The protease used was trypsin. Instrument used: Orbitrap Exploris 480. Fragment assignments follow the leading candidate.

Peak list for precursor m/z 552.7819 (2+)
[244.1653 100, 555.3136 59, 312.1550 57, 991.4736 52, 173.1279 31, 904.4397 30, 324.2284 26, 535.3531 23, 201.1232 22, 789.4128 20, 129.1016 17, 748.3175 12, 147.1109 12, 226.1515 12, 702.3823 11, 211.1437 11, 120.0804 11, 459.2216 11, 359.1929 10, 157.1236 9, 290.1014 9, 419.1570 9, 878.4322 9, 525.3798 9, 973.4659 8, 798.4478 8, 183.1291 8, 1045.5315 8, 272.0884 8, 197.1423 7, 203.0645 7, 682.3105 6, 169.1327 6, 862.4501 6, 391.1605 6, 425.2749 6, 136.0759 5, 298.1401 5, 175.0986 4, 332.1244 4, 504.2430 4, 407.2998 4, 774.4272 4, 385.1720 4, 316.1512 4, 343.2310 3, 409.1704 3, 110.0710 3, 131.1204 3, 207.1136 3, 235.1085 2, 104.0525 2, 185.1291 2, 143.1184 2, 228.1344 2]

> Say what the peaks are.
147.1109: y1
244.1653: y2
359.1929: y3
555.3136: y5
702.3823: y6
789.4128: y7
904.4397: y8
991.4736: y9
201.1232: b2
316.1512: b3
129.1016: y1-H2O
973.4659: y9-H2O
298.1401: b3-H2O
385.1720: b4-H2O
173.1279: a2
203.0645: int SD
207.1136: int SF-CO
235.1085: int SF
312.1550: int PVD
459.2216: int FPVD
120.0804: imm F

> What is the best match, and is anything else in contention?
ISDSFPVDPK, 99%

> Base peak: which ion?
m/z 244.1653 is labelled y2, which refers to the last 2 residues (PK), charge 1+.

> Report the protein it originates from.
T-complex protein 1 subunit epsilon (EOD39_14371, A0A444UG24, Acipenser ruthenus), residues 151 to 160 (not unique: other genes encoding it, 2).